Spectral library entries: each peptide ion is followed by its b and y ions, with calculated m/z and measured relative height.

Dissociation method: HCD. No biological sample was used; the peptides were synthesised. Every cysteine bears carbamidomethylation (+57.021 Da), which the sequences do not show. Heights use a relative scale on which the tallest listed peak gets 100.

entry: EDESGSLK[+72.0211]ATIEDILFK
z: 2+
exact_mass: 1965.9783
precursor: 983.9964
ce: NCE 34
peak_list:
- [147.113, 100, "y1"]
- [1049.588, 88, "y9"]
- [1249.704, 70, "y10"]
- [407.265, 50, "y3"]
- [245.077, 48, "b2"]
- [294.181, 46, "y2"]
- [978.551, 44, "y8"]

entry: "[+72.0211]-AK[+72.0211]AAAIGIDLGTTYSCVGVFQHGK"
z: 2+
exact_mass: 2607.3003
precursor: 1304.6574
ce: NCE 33
peak_list:
- [616.320, 100, "y5"]
- [1540.721, 93, "y14"]
- [1768.832, 90, "y16"]
- [341.193, 82, "y3"]
- [1938.938, 80, "y18"]
- [772.410, 68, "y7"]
- [1118.541, 58, "y10"]
- [1653.805, 44, "y15"]
- [1281.604, 37, "y11"]
- [1382.652, 32, "y12"]
- [871.478, 28, "y8"]
- [715.389, 28, "y6"]
- [1881.916, 24, "y17"]
- [204.134, 21, "y2"]
- [147.113, 19, "y1"]
- [1483.700, 18, "y13"]

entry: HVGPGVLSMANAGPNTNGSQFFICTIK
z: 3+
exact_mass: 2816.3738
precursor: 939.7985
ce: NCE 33
peak_list:
- [521.275, 100, "y4"]
- [1191.594, 88, "b13"]
- [237.135, 57, "b2"]
- [1134.572, 56, "b12"]
- [1200.608, 54, "y10"]
- [1314.651, 54, "y11"]
- [949.492, 51, "b10"]
- [928.496, 49, "y7"]
- [634.359, 48, "y5"]
- [781.428, 46, "y6"]
- [547.299, 45, "b6"]
- [660.383, 42, "b7"]
- [1063.535, 42, "b11"]
- [147.113, 40, "y1"]
- [878.455, 32, "b9"]
- [747.415, 29, "b8"]
- [361.245, 28, "y3"]
- [260.197, 27, "y2"]
- [1143.587, 25, "y9"]
- [1415.699, 23, "y12"]
- [1056.555, 18, "y8"]
- [813.901, 18, "y14 2+"]
- [567.790, 17, "b12 2+"]
- [1626.794, 13, "y14"]
- [1683.816, 13, "y15"]
- [448.230, 9, "b5"]
- [1402.690, 8, "b15"]
- [475.250, 8, "b10 2+"]
- [294.156, 8, "b3"]
- [1529.742, 8, "y13"]
- [881.420, 7, "b19 2+"]
- [374.211, 6, "b8 2+"]
- [330.695, 6, "b7 2+"]
- [842.412, 5, "y15 2+"]
- [1503.737, 5, "b16"]
- [532.271, 5, "b11 2+"]
- [1092.518, 4, "b22 2+"]
- [391.209, 4, "b4"]
- [1754.853, 4, "y16"]
- [752.372, 4, "b16 2+"]
- [1279.599, 3, "b25 2+"]
- [196.108, 2, "b4 2+"]

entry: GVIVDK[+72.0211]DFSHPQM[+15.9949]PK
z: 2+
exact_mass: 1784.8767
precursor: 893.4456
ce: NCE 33
peak_list:
- [270.181, 100, "b3"]
- [616.312, 93, "y5"]
- [244.166, 48, "y2"]
- [1417.642, 26, "y11"]
- [157.097, 24, "b2"]
- [1102.499, 24, "y9"]
- [987.472, 19, "y8"]
- [391.201, 18, "y3"]
- [840.403, 16, "y7"]
- [1516.710, 15, "y12"]
- [1302.615, 14, "y10"]
- [1170.579, 14, "b10"]
- [753.371, 12, "y6"]
- [758.859, 12, "y12 2+"]
- [369.250, 10, "b4"]
- [147.113, 10, "y1"]
- [709.324, 9, "y11 2+"]
- [815.401, 9, "y13 2+"]
- [651.811, 9, "y10 2+"]
- [1395.690, 7, "b12"]
- [519.260, 6, "y4"]
- [1542.726, 5, "b13"]
- [484.277, 3, "b5"]
- [799.420, 3, "b7"]
- [946.488, 3, "b8"]
- [684.393, 2, "b6"]
- [1033.520, 2, "b9"]
- [551.753, 1, "y9 2+"]

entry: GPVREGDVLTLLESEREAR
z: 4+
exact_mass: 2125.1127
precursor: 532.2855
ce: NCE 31
peak_list:
- [602.320, 100, "y10 2+"]
- [495.254, 43, "y8 2+"]
- [551.796, 42, "y9 2+"]
- [711.342, 41, "b7"]
- [810.410, 37, "b8"]
- [658.862, 28, "y11 2+"]
- [246.156, 19, "y2"]
- [438.712, 16, "y7 2+"]
- [374.191, 9, "y6 2+"]
- [658.020, 9, "y17 3+"]
- [175.119, 8, "y1"]
- [356.175, 8, "b7 2+"]
- [923.495, 7, "b9"]
- [155.081, 6, "b2"]
- [410.251, 6, "b4"]
- [405.709, 5, "b8 2+"]
- [266.154, 4, "y4 2+"]
- [708.396, 2, "y12 2+"]
- [624.997, 2, "y16 3+"]
- [596.315, 2, "b6"]
- [462.251, 2, "b9 2+"]
- [531.300, 2, "y4"]
- [512.775, 2, "b10 2+"]
- [375.199, 2, "y3"]
- [254.150, 1, "b3"]
- [1024.542, 1, "b10"]
- [539.294, 1, "b5"]
- [368.200, 1, "y9 3+"]
- [270.150, 1, "b5 2+"]
- [876.417, 1, "y7"]
- [401.882, 1, "y10 3+"]
- [747.374, 1, "y6"]
- [205.629, 1, "b4 2+"]
- [690.371, 1, "y18 3+"]
- [690.380, 1, "b13 2+"]
- [330.675, 1, "y5 2+"]
- [989.501, 1, "y8"]
- [858.942, 1, "y15 2+"]
- [765.910, 1, "y13 2+"]
- [1137.626, 1, "b11"]
- [330.505, 1, "y8 3+"]
- [439.577, 1, "y11 3+"]
- [569.317, 1, "b11 2+"]
- [1102.585, 1, "y9"]

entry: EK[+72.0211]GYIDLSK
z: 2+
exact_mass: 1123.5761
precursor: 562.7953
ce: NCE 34
peak_list:
- [795.425, 100, "y7"]
- [234.145, 50, "y2"]
- [462.256, 44, "y4"]
- [347.229, 38, "y3"]
- [575.340, 34, "y5"]
- [147.113, 26, "y1"]
- [738.403, 15, "y6"]
- [330.166, 9, "b2"]
- [498.274, 7, "y8 2+"]
- [387.187, 4, "b3"]
- [995.541, 2, "y8"]
- [550.251, 1, "b4"]